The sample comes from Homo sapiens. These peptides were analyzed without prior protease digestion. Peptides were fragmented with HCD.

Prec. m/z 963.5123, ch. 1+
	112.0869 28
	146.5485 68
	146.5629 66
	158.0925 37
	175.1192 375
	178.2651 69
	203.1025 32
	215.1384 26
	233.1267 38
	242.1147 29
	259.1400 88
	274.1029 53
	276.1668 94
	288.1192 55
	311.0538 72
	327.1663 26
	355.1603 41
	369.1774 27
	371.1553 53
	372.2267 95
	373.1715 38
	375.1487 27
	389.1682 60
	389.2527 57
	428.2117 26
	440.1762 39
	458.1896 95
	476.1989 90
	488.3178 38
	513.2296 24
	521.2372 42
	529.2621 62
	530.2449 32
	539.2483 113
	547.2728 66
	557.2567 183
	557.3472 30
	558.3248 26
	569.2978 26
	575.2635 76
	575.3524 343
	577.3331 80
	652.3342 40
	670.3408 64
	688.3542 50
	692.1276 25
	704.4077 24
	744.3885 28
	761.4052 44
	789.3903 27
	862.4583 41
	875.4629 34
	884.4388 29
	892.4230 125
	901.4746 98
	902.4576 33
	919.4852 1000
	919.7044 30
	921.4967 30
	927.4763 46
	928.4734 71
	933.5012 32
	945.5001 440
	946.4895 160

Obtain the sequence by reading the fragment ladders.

Precursor: m/z 963.5123; charge: 1+; neutral mass: 962.505 Da.

y series | from C-terminus | start H2O + H+ (19.018):
y1 175.1192: +156.1014 = R
y2 276.1668: +101.0476 = T
y3 389.2527: +113.0859 = L/I
y4 488.3178: +99.0651 = V
y5 575.3524: +87.0346 = S
y6 704.4077: +129.0553 = E
y8 862.4583: +158.0506 = maybe A + S, or G + T; order not shown
Remainder from the last y ion to MH+: 101.05 = T

b ions in order from the N-terminus, measured from a proton (1.007):
b2 203.1025: +202.0952 = maybe A + M, or C + V, or T + T; order not shown
b(n) 389.1682: +186.0657 = maybe W, or A + D, or E + G; order not shown
b(n) 476.1989: +87.0307 = S
b(n) 575.2635: +99.0646 = V
b(n) 688.3542: +113.0907 = L/I
b(n) 789.3903: +101.0361 = T
End of the b ladder to MH+ - H2O: 156.11 = R

From b 203.1025, y 862.4583 and the neutral mass: 101.04 = T
From b 203.1025, y 704.4077 and the neutral mass: 57.01 = G

Record: peptide TTGESVITR, matched; mass 962.503 Da, calculated. The ladders do not distinguish L from I.

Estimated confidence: near certain
Fragment ions: 112.0869 = imm(R-NH3), 175.1192 = y(1), 203.1025 = b(2), 215.1384 = int IT, 274.1029 = int GES, 276.1668 = y(2), 288.1192 = int TGE, 371.1553 = b(4)-H2O, 373.1715 = int GESV, 375.1487 = int TGES, 389.1682 = b(4), 389.2527 = y(3), 458.1896 = b(5)-H2O, 476.1989 = b(5), 488.3178 = y(4), 547.2728 = a(6), 557.2567 = b(6)-H2O, 557.3472 = y(5)-H2O, 558.3248 = y(5)-NH3, 575.2635 = b(6), 575.3524 = y(5), 670.3408 = b(7)-H2O, 688.3542 = b(7), 704.4077 = y(6), 744.3885 = y(7)-NH3, 761.4052 = y(7), 789.3903 = b(8), 862.4583 = y(8), 945.5001 = parent-H2O, 946.4895 = parent-NH3